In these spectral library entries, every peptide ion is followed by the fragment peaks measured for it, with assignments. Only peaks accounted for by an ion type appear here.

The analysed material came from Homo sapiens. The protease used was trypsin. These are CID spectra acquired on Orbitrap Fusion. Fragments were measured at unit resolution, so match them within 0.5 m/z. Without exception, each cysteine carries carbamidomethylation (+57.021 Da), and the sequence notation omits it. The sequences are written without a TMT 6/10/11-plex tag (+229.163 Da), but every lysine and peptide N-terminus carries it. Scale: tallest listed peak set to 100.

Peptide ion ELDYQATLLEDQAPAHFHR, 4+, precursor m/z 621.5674
382.8	12	y6^2
439.9	21	b5^2
475.5	28	b6^2
482.4	8	y8^2
512.5	7	y13^3
525.8	28	b7^2
536.1	9	y14^3
539.9	31	y9^2
582.4	18	b8^2
587.3	22	b3
596.3	8	y4
604.5	97	y10^2
638.9	13	b9^2
660.8	100	y11^2
717.7	31	y12^2
750.5	8	b4
768.0	14	y13^2
794.6	22	y14-18^2
803.7	24	y14^2
878.5	8	b5
949.4	7	b6
1032.5	9	b7-18
Conf.: very high, 99%

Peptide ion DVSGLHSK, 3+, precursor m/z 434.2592
300.8	22	y3^2
345.2	3	b1
376.3	15	y1
377.2	4	y1 13C
416.2	3	a2
419.8	21	b6^2
428.4	100	p-18^3
463.4	45	y2
464.3	7	y2 13C
588.3	9	b4
600.5	5	y3
701.4	31	b5
702.5	8	b5 13C
Conf.: very high, 98%

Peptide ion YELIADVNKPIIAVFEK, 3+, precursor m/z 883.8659
376.3	12	y1
505.3	11	y2
522.3	16	b2
635.4	16	b3
652.4	20	y3
653.4	8	y3 13C
748.4	22	b4
751.5	16	y4
753.4	30	y16^3 or b9^2
809.3	18	y10^2
822.5	28	y5
823.5	12	y5 13C
858.3	100	b11^2 or y11^2
914.5	15	b12^2
934.6	48	b6
935.6	38	y6
936.5	16	y6 13C
950.3	24	b13^2
999.8	26	b14^2
1008.5	19	y14^2
1064.8	18	y15^2
1073.5	11	b15^2
1129.6	10	b8-18 or y16^2
1137.8	16	b16^2
1145.8	37	y8
1146.8	22	y8 13C
Conf.: very high, 99%